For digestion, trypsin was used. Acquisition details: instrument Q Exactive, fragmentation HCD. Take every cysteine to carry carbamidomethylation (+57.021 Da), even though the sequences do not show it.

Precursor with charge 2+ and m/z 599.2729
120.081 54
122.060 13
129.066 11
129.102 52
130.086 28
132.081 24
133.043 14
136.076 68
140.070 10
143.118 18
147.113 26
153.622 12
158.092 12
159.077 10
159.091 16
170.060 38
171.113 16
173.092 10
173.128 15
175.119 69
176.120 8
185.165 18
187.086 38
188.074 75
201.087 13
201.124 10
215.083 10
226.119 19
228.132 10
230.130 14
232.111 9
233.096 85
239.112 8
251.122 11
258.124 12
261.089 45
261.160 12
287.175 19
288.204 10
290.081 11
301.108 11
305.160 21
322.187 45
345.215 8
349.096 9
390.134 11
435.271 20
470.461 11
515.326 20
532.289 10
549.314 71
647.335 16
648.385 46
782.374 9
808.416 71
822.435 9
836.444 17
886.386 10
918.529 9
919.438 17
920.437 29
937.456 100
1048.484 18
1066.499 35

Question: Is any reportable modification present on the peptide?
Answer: No, none to report.

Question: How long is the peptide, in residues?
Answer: 9 residues.

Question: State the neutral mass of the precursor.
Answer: Multiplying (m/z − 1.00728) by 2 gives a neutral mass of 1196.531 Da.

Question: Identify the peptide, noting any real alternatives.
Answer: MEECVNLFR, 99%

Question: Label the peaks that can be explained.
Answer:
937.456: y7
233.096: a2
549.314: y4
808.416: y6
175.119: y1
120.081: imm(F)
648.385: y5
322.187: y2
261.089: b2
1066.499: y8
920.437: y7-NH3
305.160: y2-NH3
435.271: y3
1048.484: y8-H2O
919.438: y7-H2O
133.043: imm(C(cam))
261.160: internal LF
158.092: y1-NH3
390.134: b3
290.081: internal EC
532.289: y4-NH3
176.120: y1 iso1

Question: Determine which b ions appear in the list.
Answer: b2 and b3.

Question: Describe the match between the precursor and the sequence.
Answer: That is an error of -0.5 ppm, since the calculated m/z is 599.2732.

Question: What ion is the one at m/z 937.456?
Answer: m/z 937.456 is due to y7, that is, the last 7 residues (ECVNLFR), charge 1+.

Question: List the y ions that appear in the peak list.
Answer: y1, y2, y3, y4, y5, y6, y7 and y8.